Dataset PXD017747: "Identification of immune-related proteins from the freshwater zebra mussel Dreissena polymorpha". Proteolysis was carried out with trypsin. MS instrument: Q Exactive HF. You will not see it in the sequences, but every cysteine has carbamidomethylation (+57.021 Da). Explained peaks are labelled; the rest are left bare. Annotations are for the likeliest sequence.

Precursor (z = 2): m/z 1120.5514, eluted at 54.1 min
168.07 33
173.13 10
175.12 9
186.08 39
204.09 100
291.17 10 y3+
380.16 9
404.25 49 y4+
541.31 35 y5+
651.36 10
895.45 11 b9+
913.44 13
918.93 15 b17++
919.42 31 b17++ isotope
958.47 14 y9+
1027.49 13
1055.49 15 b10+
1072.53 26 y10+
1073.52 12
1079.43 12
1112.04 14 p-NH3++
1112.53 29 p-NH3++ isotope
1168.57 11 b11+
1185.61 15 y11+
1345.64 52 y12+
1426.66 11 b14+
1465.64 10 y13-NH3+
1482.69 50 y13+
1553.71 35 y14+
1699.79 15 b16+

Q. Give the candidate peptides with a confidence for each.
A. TSLNGTLAHCINSGCLHLGSK
Confidence: confident
Close rivals: none